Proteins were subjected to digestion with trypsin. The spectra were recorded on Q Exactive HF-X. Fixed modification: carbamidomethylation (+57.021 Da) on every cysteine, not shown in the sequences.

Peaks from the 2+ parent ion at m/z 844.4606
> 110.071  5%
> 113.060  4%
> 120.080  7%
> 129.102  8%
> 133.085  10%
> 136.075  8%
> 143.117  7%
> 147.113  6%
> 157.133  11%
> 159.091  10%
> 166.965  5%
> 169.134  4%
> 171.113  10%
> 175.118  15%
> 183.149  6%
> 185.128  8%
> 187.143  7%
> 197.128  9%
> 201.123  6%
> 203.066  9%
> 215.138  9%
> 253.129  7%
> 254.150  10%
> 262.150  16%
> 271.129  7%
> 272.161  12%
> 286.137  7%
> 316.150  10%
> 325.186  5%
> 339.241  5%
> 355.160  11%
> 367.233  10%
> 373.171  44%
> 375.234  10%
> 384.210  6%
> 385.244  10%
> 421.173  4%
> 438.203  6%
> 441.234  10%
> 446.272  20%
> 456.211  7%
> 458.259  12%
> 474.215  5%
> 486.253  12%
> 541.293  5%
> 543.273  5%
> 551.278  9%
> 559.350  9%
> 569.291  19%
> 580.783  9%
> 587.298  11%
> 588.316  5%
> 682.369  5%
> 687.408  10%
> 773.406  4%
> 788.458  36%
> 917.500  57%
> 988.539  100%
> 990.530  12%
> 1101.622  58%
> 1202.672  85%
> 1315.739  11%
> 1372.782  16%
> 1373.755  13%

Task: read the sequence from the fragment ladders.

At charge 2+, a precursor m/z of 844.4606 gives a neutral mass of 1686.907 Da.

The y series is read from the C-terminus and starts from water plus a proton (19.018):
y1 175.118: +156.100 = R
y2 262.150: +87.032 = S
y3 375.234: +113.084 = L/I
y4 446.272: +71.038 = A
y5 559.350: +113.078 = L/I
y6 687.408: +128.058 = Q
y7 788.458: +101.050 = T
y8 917.500: +129.042 = E
y9 988.539: +71.039 = A
y10 1101.622: +113.083 = L/I
y11 1202.672: +101.050 = T
y12 1315.739: +113.067 = L/I
Between the last y ion and the whole peptide (MH+): 372.17 = tentatively W + W

b ladder from the N-terminus, baseline proton = 1.007:
b2 203.066: +202.059 = a gap that fits A + M, or D + S (order open)
b3 316.150: +113.084 = L/I
b4 373.171: +57.021 = G
b5 486.253: +113.082 = L/I
b6 587.298: +101.045 = T

Combined: {202.059}LGLTLAETQLALSR. These steps give only the mass of each gap. L stands for leucine or isoleucine, which have the same mass.

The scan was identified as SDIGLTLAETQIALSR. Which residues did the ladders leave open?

- SD: calculated 202.059, observed 202.059
Peptide mass: 1686.915 Da (calculated).

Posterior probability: 0.90
What each peak is:
ion	m/z
int(IG-28)	143.12
int(LA-28)	157.13
int(IG)	171.11
y1	175.12
int(LA)	185.13
int(LT-28)	187.14
int(LT-18)	197.13
int(LS)	201.12
b2	203.07
int(LT)	215.14
int(GLT-18)	254.15
y2	262.15
int(GLT)	272.16
int(DIG)	286.14
b3	316.15
b4-18	355.16
b4	373.17
y3	375.23
int(IGLT)	385.24
y4	446.27
a5	458.26
b5	486.25
y5	559.35
b6-18	569.29
b6	587.30
b7-18	682.37
y6	687.41
y7	788.46
y8	917.50
y9	988.54
y10	1101.62
y11	1202.67
y12	1315.74
y13	1372.78